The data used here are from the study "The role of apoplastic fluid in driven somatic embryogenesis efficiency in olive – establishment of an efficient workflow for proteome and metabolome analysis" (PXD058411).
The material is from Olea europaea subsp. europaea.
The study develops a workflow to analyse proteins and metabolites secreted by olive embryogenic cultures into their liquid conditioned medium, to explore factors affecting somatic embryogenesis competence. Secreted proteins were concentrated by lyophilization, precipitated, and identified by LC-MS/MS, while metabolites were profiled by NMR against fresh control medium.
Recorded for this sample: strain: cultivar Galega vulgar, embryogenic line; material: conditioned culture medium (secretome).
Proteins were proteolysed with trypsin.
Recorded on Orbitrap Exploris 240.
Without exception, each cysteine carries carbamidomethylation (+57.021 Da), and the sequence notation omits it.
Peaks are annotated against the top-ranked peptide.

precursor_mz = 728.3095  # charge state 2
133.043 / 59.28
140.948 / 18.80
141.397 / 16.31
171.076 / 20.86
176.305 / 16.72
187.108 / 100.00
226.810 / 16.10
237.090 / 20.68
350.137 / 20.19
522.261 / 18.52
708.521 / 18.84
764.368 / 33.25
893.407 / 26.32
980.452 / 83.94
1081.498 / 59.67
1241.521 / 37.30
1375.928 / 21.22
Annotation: 522.261 y4, 764.368 y6, 893.407 y7, 980.452 y8, 1081.498 y9, 1241.521 y10, 187.108 a2, 133.043 Imm-C(cam)
Plausible peptides:
1. DVCTSENQEFAR - 0.99
Modifications: only the fixed ones
Chemical formula: C58H90N18O24S
Error: -3.5 ppm
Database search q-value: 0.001
Source protein: Beta-xylosidase alpha-L-arabinofuranosidase 2-like (OLEA9_A062204, A0A8S0P6X0)
Protein positions: 388-399
Organism: Olea europaea
Measured neutral mass: 1454.604 Da